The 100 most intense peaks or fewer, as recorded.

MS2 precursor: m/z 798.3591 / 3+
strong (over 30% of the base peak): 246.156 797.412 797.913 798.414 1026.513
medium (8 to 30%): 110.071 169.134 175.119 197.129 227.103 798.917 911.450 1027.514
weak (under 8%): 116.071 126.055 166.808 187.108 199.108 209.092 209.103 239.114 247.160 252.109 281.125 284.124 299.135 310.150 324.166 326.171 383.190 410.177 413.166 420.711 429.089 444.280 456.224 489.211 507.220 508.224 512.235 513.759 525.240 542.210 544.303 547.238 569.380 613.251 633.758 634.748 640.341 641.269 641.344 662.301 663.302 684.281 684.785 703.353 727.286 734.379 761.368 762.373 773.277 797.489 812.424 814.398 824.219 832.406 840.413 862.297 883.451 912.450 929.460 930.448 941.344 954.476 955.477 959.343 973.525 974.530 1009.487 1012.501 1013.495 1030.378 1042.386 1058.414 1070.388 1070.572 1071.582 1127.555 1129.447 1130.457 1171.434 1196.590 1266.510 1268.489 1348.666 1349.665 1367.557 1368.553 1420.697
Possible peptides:
1) VPEGEEAC[+57.0215]GEAHTPPAVHSNHAP, 0.99
PTMs: carbamidomethylation on C8
Molecular formula: C100H149N31O36S
Monoisotopic mass: 2392.0502 Da
Mass error: +2.2 ppm
Species: Homo sapiens
Precursor neutral mass: 2392.055 Da
Peak annotations: imm H at 110.071, y1 at 116.071, a2 at 169.134, y2 at 187.108, b2 at 197.129, int. TP at 199.108, int. PE-H2O at 209.092, int. AH at 209.103, int. PE at 227.103, int. HT at 239.114, int. NH at 252.109, int. PEG at 284.124, int. AHT at 310.150, y3 at 324.166, b3 at 326.171, b4 at 383.190, int. SNHA at 410.177, int. PEGE at 413.166, y9-H2O 2+ at 456.224, b5 at 512.235, y10 2+ at 513.759, y5 at 525.240, int. PEGEE at 542.210, int. PEGEEA at 613.251, b12 2+ at 633.758, y6 at 662.301, y6 isotope at 663.302, b13 2+ at 684.281, b13 2+ isotope at 684.785, y7 at 761.368, y7 isotope at 762.373, y8-H2O at 814.398, y8 at 832.406, y9-H2O at 911.450, y9-H2O isotope at 912.450, y9 at 929.460, y10-NH3 at 1009.487, y10 at 1026.513, y10 isotope at 1027.514, b10 at 1058.414, y11 at 1127.555, b11 at 1129.447, b11 isotope at 1130.457, b12 at 1266.510, b13 at 1367.557, b13 isotope at 1368.553

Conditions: Source species: Homo sapiens. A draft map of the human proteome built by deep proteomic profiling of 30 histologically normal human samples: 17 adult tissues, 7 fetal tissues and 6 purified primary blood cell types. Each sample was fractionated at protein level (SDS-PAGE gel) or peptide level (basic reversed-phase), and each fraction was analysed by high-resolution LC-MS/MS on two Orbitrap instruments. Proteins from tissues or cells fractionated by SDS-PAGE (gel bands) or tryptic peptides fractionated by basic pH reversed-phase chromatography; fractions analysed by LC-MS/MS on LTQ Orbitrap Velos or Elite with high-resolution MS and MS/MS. Sample details: clinical group: histologically normal; time: adult; material: monocytes; extract: SDS-PAGE gel protein fractionation; method: gel fractionation, LTQ Orbitrap Velos; fraction: 18. Fragmentation was done with HCD.